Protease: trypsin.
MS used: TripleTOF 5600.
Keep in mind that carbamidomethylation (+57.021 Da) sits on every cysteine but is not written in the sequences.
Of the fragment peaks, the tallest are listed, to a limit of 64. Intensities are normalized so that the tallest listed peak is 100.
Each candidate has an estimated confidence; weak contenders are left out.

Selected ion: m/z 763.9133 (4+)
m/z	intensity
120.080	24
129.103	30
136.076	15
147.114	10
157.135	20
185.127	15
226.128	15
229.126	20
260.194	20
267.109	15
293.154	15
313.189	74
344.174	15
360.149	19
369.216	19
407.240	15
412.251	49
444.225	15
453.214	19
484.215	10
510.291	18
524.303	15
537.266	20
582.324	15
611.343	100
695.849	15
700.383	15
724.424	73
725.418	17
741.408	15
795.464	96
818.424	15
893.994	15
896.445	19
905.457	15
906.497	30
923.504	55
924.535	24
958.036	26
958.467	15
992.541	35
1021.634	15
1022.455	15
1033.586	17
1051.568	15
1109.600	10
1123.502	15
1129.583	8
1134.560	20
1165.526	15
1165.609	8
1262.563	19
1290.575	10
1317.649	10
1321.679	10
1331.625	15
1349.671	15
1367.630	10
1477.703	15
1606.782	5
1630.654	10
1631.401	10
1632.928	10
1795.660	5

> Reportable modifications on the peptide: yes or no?
No modifications to list.

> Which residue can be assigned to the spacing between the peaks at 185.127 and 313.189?
The observed gap, 128.062, agrees with the residue mass of glutamine (Q), 128.059.

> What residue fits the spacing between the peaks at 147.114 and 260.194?
The residue mass of leucine or isoleucine (L/I) is 113.084, which matches the gap of 113.080.

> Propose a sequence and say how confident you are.
AIQVIKPASLLQEHEEQSQQAITSYLK (confidence 0.99)

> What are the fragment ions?
147.114: y1
260.194: y2
510.291: y4
611.343: y5
724.424: y6
795.464: y7
923.504: y8
1051.568: y9
185.127: b2
313.189: b3
412.251: b4
1021.634: b10
893.994: b16 2+
958.036: b17 2+
1129.583: b20 2+
129.103: y1-H2O
906.497: y8-NH3
1033.586: y9-H2O
992.541: b18-H2O 2+
157.135: a2
267.109: internal EH
136.076: immonium Y

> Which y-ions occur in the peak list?
y1, y2, y4, y5, y6, y7, y8 and y9.